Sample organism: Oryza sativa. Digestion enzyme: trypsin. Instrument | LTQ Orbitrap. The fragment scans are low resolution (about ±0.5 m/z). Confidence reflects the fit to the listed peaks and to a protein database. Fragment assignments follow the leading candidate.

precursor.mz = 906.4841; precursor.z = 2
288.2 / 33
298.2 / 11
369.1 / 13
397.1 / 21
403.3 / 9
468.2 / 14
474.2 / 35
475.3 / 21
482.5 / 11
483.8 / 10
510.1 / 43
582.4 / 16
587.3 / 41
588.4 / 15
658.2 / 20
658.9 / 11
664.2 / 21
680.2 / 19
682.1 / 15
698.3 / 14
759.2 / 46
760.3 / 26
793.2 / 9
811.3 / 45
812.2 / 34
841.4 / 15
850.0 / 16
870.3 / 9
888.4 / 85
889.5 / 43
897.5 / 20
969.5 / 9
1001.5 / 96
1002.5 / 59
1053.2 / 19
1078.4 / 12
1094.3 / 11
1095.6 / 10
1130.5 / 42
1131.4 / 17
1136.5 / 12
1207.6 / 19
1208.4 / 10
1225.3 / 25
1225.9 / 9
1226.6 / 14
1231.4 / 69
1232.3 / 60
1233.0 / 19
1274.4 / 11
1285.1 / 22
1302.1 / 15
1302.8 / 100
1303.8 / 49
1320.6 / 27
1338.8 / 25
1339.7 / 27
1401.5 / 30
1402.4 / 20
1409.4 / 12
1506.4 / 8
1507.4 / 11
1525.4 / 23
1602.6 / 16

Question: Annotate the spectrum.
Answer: 288.2 is y2+ +LR, 403.3 is y3+ +D, 474.2 is y4+ +A, 587.3 is y5+ +I, 658.2 is y6+ +A, 759.2 is y7+ +T, 888.4 is y8+ +E, 1001.5 is y9+ +I, 1130.5 is y10+ +E, 1231.4 is y11+ +T, 1302.8 is y12+ +A, 1401.5 is y13+ +V, 850.0 is y16++ +PAE, 510.1 is b5+, 682.1 is b7+ +AT, 811.3 is b8+ +E, 1338.8 is b13+, 870.3 is y8-H2O+, 664.2 is b7-H2O+, 793.2 is b8-H2O+, 1136.5 is b11-H2O+, 1207.6 is b12-H2O+, 1320.6 is b13-H2O+, 897.5 is parent-H2O++, 588.4 is y5+ isotope, 760.3 is y7+ isotope, 889.5 is y8+ isotope, 1002.5 is y9+ isotope, 1131.4 is y10+ isotope, 1208.4 is b12-H2O+ isotope, 1232.3 is y11+ isotope, 1303.8 is y12+ isotope, 1402.4 is y13+ isotope

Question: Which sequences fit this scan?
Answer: {"IPAEVATEIETAIADLR": 0.99}

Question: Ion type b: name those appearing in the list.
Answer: b5, b7, b8 and b13.

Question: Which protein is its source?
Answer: DnaK-type molecular chaperone (Os02g0774300, A0A0P0VQ36), residues 602 to 618.

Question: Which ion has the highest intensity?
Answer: What appears at m/z 1302.8 is y12+, namely the last 12 residues (ATEIETAIADLR), charge 1+.